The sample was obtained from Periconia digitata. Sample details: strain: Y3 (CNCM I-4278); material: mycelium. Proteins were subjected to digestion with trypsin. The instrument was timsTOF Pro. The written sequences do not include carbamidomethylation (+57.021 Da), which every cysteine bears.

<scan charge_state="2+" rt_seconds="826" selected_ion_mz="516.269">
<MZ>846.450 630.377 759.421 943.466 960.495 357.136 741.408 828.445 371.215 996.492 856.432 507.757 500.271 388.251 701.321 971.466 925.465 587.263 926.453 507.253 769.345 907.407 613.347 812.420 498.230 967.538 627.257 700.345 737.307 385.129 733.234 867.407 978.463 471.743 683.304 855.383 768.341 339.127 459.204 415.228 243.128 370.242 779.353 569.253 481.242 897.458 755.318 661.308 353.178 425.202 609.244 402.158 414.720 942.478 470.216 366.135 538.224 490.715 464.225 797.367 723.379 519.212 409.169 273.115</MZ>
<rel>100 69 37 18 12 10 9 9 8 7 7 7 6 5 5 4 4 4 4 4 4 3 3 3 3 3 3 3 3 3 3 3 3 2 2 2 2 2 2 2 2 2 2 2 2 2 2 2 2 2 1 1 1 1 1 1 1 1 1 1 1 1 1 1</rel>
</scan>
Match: ANSELEQLK - 99%
Chemical formula: C43H74N12O17; Calculated monoisotopic mass: 1030.5295 Da; Matched intensity: 74%; Backbone bonds with an ion: 5 of 8; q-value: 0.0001; Protein: Uncharacterized protein (PDIGIT_LOCUS7175, A0A9W4UFV2); Residues: 339-347; Taxon: Periconia digitata; Precursor neutral mass: 1030.523 Da
Ion assignments:
y3	388.251
y5	630.377
y6	759.421
y7	846.450
y8	960.495
b3	273.115
b4	402.158
y3-H2O	370.242
y4-NH3	500.271
y5-NH3	613.347
y6-H2O	741.408
y6-H2O 2+	371.215
y7-H2O	828.445
y7-H2O 2+	414.720
y8-H2O	942.478
y8-NH3	943.466
y8-H2O 2+	471.743
b4-NH3	385.129
b6-NH3	627.257
b7-NH3	755.318
b8-H2O	867.407
prec-H2O 2+	507.253
prec-NH3 2+	507.757
int. SELE	459.204